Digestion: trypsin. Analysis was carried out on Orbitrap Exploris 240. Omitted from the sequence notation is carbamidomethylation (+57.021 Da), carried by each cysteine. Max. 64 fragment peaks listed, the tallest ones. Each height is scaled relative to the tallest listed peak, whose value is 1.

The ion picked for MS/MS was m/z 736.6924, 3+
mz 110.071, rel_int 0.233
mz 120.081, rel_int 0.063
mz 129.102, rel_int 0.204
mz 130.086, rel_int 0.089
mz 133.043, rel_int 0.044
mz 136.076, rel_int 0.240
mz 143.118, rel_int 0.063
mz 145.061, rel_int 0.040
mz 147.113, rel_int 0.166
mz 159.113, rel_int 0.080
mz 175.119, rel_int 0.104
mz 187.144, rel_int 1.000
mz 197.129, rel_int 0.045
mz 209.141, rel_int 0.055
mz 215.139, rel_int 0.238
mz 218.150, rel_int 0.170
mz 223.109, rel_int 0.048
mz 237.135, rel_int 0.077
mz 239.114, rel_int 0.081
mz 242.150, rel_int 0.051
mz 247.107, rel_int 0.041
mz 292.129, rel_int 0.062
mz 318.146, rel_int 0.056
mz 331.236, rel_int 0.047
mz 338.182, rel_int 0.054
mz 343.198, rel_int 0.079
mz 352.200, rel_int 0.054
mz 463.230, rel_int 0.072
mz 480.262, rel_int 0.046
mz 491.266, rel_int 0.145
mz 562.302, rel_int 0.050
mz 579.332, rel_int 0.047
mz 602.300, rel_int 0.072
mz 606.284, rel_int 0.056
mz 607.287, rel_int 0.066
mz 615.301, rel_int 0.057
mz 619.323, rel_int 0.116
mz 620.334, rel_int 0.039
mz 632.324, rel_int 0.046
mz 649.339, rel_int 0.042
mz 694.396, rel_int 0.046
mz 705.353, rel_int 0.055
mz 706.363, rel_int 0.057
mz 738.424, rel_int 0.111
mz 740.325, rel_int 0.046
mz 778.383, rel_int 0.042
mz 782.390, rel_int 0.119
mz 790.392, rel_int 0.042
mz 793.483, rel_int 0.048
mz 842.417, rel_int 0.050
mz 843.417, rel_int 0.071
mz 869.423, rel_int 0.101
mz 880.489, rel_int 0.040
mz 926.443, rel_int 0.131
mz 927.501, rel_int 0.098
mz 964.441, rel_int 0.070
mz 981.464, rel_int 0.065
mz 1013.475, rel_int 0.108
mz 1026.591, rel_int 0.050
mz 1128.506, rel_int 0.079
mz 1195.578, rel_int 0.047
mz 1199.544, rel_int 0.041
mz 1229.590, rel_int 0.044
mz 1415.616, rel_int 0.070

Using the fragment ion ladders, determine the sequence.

The precursor is at m/z 736.6924, its charge is 3+, and its neutral mass is 2207.055 Da.

The y-ion series, read from the C-terminus, with a start of 19.018 (water plus a proton):
y1 147.113: +128.095 = K
y2 218.150: +71.037 = A
y3 331.236: +113.086 = L/I
y4 491.266: +160.030 = C(+57.02)
y5 619.323: +128.057 = Q
y6 782.390: +163.067 = Y
y7 869.423: +87.033 = S
y8 926.443: +57.020 = G
y9 1013.475: +87.032 = S
y10 1128.506: +115.031 = D
y11 1199.544: +71.038 = A
y13 1415.616: +216.072 = a gap that could be D + T, or E + S
From the final y ion to the full peptide (MH+): 792.45 = residues not identified by this step

b ladder as read from the N-terminus, with a proton (1.007) as the base:
b2 215.139: +214.132 = a gap that could be L/I + T
b3 343.198: +128.059 = Q
b? 694.396: +351.198 = residues not identified by this step
b? 880.489: +186.093 = a gap that could be W, or S + V

Given the precursor mass, the b ion at 694.396 and the y ion at 1415.616 break bonds that are 99.06 apart: V
Given the precursor mass, the b ion at 880.489 and the y ion at 1415.616 break bonds that are 87.04 apart: S
Given the precursor mass, the b ion at 880.489 and the y ion at 1199.544 break bonds that are 129.04 apart: E

These steps get as far as <214.132>Q<351.198>VSEADSGSYQCLAK, leaving the gaps open. Each L may be isoleucine.

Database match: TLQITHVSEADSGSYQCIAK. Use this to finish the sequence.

214.132: TL, 214.132 by calculation
351.198: ITH, 351.191 by calculation
Peptide mass: 2207.053 Da (calculated).

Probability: 99%
Peak labels: 110.071 immonium H, 129.102 y1-18, 130.086 y1-17, 133.043 immonium C(cam), 136.076 immonium Y, 145.061 internal-SG, 147.113 y1, 187.144 a2, 197.129 b2-18, 209.141 internal-HV-28, 215.139 b2, 218.150 y2, 237.135 internal-HV, 239.114 internal-TH, 242.150 internal-LQ, 292.129 internal-YQ, 331.236 y3, 338.182 internal-THV, 343.198 b3, 352.200 internal-ITH, 480.262 internal-QITH, 491.266 y4, 602.300 y5-17, 619.323 y5, 694.396 b6, 782.390 y6, 869.423 y7, 880.489 b8, 926.443 y8, 1013.475 y9, 1128.506 y10, 1199.544 y11, 1415.616 y13